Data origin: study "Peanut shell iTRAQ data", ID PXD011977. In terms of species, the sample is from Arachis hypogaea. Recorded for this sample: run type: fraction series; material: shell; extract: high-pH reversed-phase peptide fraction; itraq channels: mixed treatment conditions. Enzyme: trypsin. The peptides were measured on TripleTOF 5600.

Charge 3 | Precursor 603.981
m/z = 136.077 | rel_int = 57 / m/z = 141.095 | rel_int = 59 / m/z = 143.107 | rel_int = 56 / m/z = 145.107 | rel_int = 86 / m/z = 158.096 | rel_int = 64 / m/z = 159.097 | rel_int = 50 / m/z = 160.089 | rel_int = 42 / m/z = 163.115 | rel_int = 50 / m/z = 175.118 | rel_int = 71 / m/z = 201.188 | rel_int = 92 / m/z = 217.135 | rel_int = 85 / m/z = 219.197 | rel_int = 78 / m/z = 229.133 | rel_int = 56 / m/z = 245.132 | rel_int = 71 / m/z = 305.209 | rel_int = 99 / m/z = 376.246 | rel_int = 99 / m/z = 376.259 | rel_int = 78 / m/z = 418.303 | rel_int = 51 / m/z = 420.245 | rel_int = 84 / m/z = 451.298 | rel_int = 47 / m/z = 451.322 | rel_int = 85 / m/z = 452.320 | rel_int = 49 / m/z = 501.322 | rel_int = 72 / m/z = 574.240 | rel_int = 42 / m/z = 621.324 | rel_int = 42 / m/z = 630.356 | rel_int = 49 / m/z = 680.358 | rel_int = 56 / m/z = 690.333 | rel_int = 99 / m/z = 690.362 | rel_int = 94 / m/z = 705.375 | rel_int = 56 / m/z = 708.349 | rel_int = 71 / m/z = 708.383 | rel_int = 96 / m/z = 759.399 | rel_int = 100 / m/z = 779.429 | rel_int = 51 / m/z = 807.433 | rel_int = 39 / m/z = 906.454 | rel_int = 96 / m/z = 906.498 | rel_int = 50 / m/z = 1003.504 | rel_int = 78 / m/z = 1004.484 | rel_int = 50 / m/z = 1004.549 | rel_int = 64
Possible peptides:
1. (+304.21)-AMGGSVPFEEALAAR (prob. 99%)
PTMs: an iTRAQ 8-plex tag on the N-terminus; Formula: C72[13C]7H128N21[15N]O24S; Monoisotopic mass: 1808.9398 Da; Matched intensity: 39%; Bond coverage: 10 of 14; Residues whose order the peaks leave open: M2-G4, A11-L12
Annotation:
| m/z | ion |
|---|---|
| 159.097 | y3++ |
| 175.118 | y1 |
| 229.133 | y2-NH3 |
| 305.209 | tag ion |
| 376.246 | b1 |
| 501.322 | y5 |
| 621.324 | b4 |
| 630.356 | y6 |
| 690.362 | b5-H2O |
| 708.349 | b5 |
| 759.399 | y7 |
| 779.429 | a6 |
| 807.433 | b6 |
| 906.454 | y8 |
| 1003.504 | y9 |